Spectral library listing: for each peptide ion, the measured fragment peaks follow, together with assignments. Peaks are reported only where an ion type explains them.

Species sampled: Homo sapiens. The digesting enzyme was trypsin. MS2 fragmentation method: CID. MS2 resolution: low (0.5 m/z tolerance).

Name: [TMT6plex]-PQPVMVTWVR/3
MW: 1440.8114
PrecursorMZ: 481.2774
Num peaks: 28
274.2 12 y2
281.1 7 y4++
326.3 100 b4++
330.9 16 y5++
391.9 54 b5++
396.4 35 y6++
432.4 10 b6-H2O++
441.4 66 b6++
455.3 58 b2
456.4 17 b2 isotope
460.2 36 y3
461.3 8 y3 isotope
475.2 54 precursor-H2O+++
491.9 24 b7++
494.5 19 y8++
561.3 59 y4
562.2 18 y4 isotope
575.7 10 b8-H2O++
651.3 43 b4
652.4 11 b4 isotope
660.3 35 y5
661.3 14 y5 isotope
773.4 7 y6-H2O
782.4 29 b5
783.5 10 b5 isotope
791.3 74 y6
792.4 32 y6 isotope
881.5 6 b6
Posterior probability: 99%

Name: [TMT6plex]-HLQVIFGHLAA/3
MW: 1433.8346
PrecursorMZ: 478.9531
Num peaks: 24
274.2 2 y3
304.8 48 b3++
308.1 2 y6++
354.4 45 b4++
364.8 10 y7++
367.2 11 b1
388.1 48 b8+++
411.0 24 b5++
425.7 77 b9+++
449.4 100 b10+++
468.1 11 y5
473.0 14 precursor-H2O+++
581.6 42 b8++
608.3 9 b3
609.3 2 b3 isotope
615.2 25 y6
616.3 12 y6 isotope
637.8 6 b9++
673.3 8 b10++
707.4 8 b4
728.3 15 y7
729.3 5 y7 isotope
827.3 9 y8
828.4 4 y8 isotope
Posterior probability: 99%